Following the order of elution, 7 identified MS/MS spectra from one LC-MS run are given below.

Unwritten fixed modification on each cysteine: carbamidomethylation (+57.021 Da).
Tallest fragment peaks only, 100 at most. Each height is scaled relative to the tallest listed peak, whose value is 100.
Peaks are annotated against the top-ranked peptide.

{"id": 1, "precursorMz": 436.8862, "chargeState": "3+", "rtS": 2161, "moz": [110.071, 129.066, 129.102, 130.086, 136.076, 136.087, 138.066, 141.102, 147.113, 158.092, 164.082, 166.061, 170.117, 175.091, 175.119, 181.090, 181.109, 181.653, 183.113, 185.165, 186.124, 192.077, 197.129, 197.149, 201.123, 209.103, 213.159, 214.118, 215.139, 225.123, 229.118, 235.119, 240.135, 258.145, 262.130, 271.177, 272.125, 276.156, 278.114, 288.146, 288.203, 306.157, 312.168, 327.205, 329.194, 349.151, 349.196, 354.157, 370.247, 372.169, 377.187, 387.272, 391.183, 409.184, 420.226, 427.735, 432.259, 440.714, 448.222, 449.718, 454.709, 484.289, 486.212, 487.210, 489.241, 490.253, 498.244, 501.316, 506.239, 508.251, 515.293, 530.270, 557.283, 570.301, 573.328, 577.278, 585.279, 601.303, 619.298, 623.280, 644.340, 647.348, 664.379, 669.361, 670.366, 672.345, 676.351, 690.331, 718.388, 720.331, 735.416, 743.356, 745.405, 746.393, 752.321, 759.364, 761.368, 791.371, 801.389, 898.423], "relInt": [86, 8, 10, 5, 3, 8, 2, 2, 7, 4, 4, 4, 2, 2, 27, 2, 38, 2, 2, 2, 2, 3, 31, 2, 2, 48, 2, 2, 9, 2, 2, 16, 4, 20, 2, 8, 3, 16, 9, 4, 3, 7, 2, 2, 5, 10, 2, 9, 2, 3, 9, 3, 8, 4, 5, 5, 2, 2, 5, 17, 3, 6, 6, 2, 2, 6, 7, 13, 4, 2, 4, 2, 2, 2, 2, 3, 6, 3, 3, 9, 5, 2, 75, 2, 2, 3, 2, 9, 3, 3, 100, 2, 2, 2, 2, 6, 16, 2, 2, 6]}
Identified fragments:
y1 +K 147.113
y2 +E 276.156
y3 +D 391.183
y4 +V 490.253
y5 +E 619.298
y6 +A 690.331
y7 +A 761.368
y8 +H 898.423
y8^2 449.718
y9^2 +P 498.244
y1-H2O 129.102
y1-NH3 130.086
y2-H2O 258.145
y7-H2O 743.356
y8-H2O^2 440.714
y9-H2O^2 489.241
b2-H2O 225.123
b5-H2O 530.270
b7-H2O 672.345
b8-H2O 801.389
b10-H2O^2 508.251
a2 215.139
internal AAE 272.125
internal APH 306.157
internal HAAE 409.184
internal PHAAE 506.239
immonium H 110.071
Best hit: EIAPHAAEVDEK, 0.99
Modified residues: none | Error: +0.8 ppm | Intensity explained: 31% | From protein: Probable acyl-CoA dehydrogenase FadE25 (fadE25, P9WQG1)
Probable second peptide in the scan: LDESVPGR/2 at m/z 436.73, with y1 175.119, b2 229.118, y3 329.194, y5 515.293, y6 644.340, y7 759.364

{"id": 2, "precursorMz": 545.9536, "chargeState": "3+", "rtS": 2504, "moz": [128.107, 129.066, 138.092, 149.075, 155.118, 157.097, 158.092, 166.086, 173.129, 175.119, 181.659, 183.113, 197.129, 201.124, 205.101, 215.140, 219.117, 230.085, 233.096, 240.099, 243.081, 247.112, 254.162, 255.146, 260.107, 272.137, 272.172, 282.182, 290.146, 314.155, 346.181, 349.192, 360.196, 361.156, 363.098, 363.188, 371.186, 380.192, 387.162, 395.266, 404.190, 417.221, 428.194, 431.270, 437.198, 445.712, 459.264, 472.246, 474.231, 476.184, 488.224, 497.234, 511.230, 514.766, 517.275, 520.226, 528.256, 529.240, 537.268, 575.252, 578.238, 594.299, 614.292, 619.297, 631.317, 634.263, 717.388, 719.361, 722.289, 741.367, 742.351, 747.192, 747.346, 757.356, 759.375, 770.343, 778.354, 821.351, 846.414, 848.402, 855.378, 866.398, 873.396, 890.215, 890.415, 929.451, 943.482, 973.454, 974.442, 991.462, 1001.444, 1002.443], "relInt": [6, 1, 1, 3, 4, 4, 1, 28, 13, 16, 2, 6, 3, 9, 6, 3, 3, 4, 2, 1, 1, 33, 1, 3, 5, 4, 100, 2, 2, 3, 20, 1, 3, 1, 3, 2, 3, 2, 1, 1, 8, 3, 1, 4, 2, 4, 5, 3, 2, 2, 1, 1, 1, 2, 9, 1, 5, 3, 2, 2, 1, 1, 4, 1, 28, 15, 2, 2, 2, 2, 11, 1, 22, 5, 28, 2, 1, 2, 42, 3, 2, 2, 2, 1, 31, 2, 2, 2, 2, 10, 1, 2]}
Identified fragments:
y1 +R 175.119
y6 717.388
y8 +PE 943.482
y8^2 472.246
b7 594.299
y1-NH3 158.092
Best hit: TGGHAVAVPEEDKGLR, 0.85
Modified residues: none | Error: +0.8 ppm | Intensity explained: 4% | From protein: ATP-dependent zinc metalloprotease FtsH (ftsH, P9WQN3)
Probable second peptide in the scan: VM[Oxidation]VICSDPR/2 at m/z 546.76, with b2 247.112, y2 272.172, b3 346.181, b4 459.264, y4 474.231, b5 619.297, y5 634.263, y6 747.346, b7 821.351, y7 846.414

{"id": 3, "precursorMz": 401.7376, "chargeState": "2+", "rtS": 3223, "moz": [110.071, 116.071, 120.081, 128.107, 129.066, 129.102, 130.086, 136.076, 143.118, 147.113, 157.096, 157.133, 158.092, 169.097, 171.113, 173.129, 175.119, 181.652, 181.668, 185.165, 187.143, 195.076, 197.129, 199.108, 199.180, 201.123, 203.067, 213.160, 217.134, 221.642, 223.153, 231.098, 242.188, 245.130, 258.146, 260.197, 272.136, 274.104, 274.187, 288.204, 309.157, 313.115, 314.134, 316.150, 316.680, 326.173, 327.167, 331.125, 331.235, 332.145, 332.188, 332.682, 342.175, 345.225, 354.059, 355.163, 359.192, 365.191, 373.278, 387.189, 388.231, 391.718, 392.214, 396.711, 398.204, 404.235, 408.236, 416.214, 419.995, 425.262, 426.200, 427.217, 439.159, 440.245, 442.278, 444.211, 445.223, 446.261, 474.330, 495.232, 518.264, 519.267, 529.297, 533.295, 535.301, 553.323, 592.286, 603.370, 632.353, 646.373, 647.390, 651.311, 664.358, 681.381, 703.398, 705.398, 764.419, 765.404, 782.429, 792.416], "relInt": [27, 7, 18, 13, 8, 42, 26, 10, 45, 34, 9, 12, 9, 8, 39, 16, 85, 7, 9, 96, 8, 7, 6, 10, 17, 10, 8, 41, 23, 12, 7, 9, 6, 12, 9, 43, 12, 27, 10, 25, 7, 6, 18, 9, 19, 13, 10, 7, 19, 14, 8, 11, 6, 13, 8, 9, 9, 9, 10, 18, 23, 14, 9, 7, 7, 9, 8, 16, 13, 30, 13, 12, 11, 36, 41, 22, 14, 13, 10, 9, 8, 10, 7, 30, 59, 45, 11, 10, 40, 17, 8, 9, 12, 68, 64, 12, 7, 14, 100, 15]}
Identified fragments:
y1 +K 147.113
y2 +I 260.197
y3 +A 331.235
y4 +D 446.261
y5 +S 533.295
y6 +L 646.373
y7 +G 703.398
b2 +VG 157.096
y1-NH3 130.086
y5-H2O^2 258.146
a2 129.102
a3 242.188
Best hit: VGLSDAIK, 0.99
Modified residues: none | Error: +1.3 ppm | Intensity explained: 16% | From protein: Putative malate oxidoreductase [NAD] (mez, P9WK25)
Probable second peptide in the scan: VLIPTQQHIR/3 at m/z 402.24, with y1 175.119, b2 213.160, y2 288.204, y3 425.262, y4 553.323, y5 681.381, y6 782.429

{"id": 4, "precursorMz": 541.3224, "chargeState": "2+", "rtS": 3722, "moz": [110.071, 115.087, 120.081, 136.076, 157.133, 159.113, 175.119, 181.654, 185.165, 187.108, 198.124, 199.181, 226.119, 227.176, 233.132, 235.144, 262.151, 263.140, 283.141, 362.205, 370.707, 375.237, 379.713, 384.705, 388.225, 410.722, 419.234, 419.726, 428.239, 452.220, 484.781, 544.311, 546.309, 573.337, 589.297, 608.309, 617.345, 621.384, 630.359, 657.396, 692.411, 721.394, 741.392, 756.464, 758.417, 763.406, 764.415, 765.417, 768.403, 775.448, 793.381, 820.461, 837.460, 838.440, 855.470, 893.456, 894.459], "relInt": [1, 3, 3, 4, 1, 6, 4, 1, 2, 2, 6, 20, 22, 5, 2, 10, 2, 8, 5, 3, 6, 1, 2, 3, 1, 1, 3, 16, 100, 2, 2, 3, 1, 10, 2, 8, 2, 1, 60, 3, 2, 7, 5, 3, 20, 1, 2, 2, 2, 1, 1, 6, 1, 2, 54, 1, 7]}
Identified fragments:
y1 +R 175.119
y2 +S 262.151
y3 +L 375.237
y5 +PT 573.337
y6 +G 630.359
y7 +Q 758.417
y7^2 379.713
y8 +P 855.470
y8^2 428.239
y9^2 +L 484.781
b2 +LL 227.176
y7-NH3 741.392
y7-H2O^2 370.707
y8-H2O 837.460
y8-NH3 838.440
y8-H2O^2 419.234
y8-NH3^2 419.726
a2 199.181
internal PQ-CO 198.124
internal PQ 226.119
internal PQG 283.141
Best hit: LLPQGPTLSR, 0.99
Modified residues: none | Error: +1.0 ppm | Intensity explained: 75% | From protein: ESX-5 secretion system ATPase EccB5 (eccB5, P9WNQ9)
Probable second peptide in the scan: VYVIGVGM[Oxidation]TK/2 at m/z 541.80, with b2 263.140, y4 452.220, y6 608.309, y7 721.394, y8 820.461

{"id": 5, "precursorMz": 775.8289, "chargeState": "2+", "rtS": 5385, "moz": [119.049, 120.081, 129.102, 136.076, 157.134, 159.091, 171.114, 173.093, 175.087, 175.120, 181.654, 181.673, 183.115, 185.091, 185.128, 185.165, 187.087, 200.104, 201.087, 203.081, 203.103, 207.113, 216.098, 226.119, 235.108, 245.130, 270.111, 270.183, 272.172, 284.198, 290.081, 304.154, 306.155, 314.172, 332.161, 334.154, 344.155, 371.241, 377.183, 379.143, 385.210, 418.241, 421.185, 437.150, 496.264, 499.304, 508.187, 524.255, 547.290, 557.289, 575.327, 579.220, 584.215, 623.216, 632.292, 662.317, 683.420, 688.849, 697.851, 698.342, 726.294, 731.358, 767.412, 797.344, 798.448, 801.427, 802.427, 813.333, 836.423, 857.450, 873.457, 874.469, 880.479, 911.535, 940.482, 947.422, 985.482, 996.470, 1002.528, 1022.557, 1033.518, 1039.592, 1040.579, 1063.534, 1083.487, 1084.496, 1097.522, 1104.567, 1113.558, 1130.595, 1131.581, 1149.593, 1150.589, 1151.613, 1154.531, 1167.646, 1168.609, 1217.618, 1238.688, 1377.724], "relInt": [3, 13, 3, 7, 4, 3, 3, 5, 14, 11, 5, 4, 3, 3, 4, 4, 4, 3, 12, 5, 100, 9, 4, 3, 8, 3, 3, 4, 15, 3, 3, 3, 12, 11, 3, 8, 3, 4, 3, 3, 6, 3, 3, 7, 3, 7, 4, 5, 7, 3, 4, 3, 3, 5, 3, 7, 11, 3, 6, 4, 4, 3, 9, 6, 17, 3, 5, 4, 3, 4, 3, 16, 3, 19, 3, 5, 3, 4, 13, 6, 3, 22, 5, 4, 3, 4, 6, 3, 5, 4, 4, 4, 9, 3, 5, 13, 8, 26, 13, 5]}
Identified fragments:
y2 +PS 203.103
y3 +T 304.154
b2 +AY 235.108
b4 +AA 377.183
b5 +F 524.255
b7 +CE 813.333
y2-H2O 185.091
a2 207.113
internal AFC 379.143
internal FCE 437.150
internal AFCE 508.187
immonium F 120.081
immonium Y 136.076
Best hit: AYAAFCEFADTTPS, 0.90
Modified residues: only the fixed ones | Error: +2.4 ppm | Intensity explained: 24% | From protein: Conserved protein (Rv1767, O06800)
Probable second peptide in the scan: AEIAQQLDALQVPR/2 at m/z 776.43, with y1 175.120, b2 201.087, y2 272.172, b3 314.172, y3 371.241, b4 385.210, y4 499.304, y6 683.420, y7 798.448, y8 911.535, b9 940.482, y9 1039.592, y11 1238.688

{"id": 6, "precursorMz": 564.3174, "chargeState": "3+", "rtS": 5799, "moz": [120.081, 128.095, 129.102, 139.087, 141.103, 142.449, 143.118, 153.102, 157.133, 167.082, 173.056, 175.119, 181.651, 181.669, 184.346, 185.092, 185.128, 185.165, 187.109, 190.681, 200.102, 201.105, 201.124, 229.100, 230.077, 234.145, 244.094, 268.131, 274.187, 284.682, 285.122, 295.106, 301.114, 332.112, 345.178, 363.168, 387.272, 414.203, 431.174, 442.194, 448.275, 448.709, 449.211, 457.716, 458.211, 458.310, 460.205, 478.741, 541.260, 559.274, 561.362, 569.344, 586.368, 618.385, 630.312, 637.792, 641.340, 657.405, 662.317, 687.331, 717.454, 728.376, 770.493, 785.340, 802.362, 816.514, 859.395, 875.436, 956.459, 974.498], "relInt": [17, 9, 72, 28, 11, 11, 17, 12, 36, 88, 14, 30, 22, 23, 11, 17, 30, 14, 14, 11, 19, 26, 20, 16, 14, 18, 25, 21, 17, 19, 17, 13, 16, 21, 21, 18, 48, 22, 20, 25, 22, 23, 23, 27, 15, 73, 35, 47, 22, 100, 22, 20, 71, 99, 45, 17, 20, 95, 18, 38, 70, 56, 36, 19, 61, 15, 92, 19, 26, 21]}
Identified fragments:
y2 +SK 234.145
y4 +TL 448.275
y5 +L 561.362
y6 +G 618.385
y7 +V 717.454
y8 +V 816.514
b2 +AI 185.128
b6 662.317
b8 +VN 875.436
b9 +V 974.498
y1-H2O 129.102
a2 157.133
Best hit: AIAQYDVNVVGLTLSK, 0.99
Modified residues: none | Error: +0.1 ppm | Intensity explained: 21% | From protein: Cyclopropane mycolic acid synthase MmaA2 (mmaA2, Q79FX6)

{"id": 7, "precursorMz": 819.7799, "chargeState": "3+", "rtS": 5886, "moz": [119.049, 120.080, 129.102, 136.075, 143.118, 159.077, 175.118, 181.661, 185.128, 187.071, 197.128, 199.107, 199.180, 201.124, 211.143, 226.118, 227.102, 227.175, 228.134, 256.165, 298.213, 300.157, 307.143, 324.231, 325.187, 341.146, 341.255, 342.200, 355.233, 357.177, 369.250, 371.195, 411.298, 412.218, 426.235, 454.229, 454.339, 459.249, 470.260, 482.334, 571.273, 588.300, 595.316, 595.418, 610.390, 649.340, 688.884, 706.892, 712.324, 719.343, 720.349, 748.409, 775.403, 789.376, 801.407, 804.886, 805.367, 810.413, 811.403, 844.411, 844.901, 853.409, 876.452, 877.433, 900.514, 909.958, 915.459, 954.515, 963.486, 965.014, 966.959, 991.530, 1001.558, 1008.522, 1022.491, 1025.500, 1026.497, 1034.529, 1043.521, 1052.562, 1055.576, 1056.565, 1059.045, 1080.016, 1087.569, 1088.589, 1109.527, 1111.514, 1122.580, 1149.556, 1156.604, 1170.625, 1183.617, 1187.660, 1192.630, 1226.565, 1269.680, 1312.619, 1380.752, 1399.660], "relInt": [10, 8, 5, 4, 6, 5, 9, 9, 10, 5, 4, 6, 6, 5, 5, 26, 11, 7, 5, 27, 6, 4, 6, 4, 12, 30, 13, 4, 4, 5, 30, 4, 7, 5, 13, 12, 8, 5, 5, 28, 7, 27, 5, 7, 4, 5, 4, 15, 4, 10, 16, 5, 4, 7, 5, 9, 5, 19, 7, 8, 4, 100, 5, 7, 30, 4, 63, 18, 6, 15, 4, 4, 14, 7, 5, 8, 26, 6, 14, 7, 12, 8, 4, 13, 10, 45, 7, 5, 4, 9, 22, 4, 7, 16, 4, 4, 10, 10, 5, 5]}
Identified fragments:
y1 +R 175.118
y14 1170.625
y16 +PL 1380.752
y22^2 1008.522
y23^2 +T 1059.045
y24^2 +G 1087.569
b22^2 965.014
b12-H2O 1156.604
b13-H2O 1269.680
a2 143.118
Best hit: GLLGTSPLSNHPLAGGSGPSAGAGLLR, 0.90
Modified residues: none | Error: +1.7 ppm | Intensity explained: 8% | From protein: PPE family immunomodulator PPE68 (PPE68, P9WHW9)
Probable second peptide in the scan: IAALLIQPVMPESAGK/2 at m/z 819.47, with b2 185.128, b3 256.165, b4 369.250, b5 482.334, y6 588.300, b6 595.418, y9 915.459, y10 1043.521

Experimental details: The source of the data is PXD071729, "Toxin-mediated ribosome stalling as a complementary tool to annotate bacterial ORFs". The sample analysed here came from Mycobacterium tuberculosis H37Rv. Proteolysis: trypsin. MS used: Orbitrap Eclipse.